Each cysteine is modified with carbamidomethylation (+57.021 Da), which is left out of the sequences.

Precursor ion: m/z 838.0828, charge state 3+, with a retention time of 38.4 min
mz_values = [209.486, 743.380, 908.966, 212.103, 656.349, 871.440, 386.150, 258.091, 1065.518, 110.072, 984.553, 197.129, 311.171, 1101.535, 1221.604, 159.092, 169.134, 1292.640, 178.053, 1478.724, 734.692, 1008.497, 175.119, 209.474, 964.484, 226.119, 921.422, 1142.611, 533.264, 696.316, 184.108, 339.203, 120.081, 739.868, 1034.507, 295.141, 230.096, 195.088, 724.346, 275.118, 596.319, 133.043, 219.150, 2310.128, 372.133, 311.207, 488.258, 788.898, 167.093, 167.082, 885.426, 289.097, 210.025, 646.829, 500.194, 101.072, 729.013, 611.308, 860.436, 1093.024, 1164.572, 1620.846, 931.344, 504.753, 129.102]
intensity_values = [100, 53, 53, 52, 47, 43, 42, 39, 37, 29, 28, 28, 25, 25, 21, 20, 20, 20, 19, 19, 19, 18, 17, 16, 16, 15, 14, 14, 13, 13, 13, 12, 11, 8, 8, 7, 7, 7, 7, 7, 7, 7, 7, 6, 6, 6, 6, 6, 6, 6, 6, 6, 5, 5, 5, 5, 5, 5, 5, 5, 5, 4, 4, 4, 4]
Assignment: VPNPCQPGAIWAGVGHQSPAGANAR [0.99]
Modified residues: only the fixed ones
Molecular formula: C108H166N36O32S
Calculated mass: 2511.2190 Da
Bonds covered: 15 of 24
Identified fragments:
ion	m/z
imm. Q	101.072
imm. H	110.072
imm. C(cam)	133.043
imm. W	159.092
int. GH-CO	167.093
a2	169.134
y1	175.119
int. PN-CO	184.108
int. GH	195.088
b2	197.129
int. PN	212.103
int. QP	226.119
int. PC-CO	230.096
int. PC	258.091
int. CQ	289.097
b3	311.171
int. PGAI	339.203
int. NPC	372.133
int. PCQ	386.150
y5	488.258
int. NPCQ	500.194
y10++	504.753
y11++	533.264
int. PGAIWA	596.319
y13++	611.308
y14++	646.829
y7	656.349
b6	696.316
y22+++	734.692
y15++	739.868
y8	743.380
y18++	860.436
y9	871.440
b17++	885.426
y19++	908.966
b9	921.422
y20-NH3++	964.484
y10	1008.497
b10	1034.507
y11	1065.518
y22-NH3++	1093.024
y22++	1101.535
y13	1221.604
y14	1292.640
y15	1478.724

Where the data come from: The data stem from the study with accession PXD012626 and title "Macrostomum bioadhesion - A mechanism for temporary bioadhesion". Taxon: Macrostomum lignano. Digestion was done with trypsin. The fragmentation method was HCD, and the measurements were made on Q Exactive.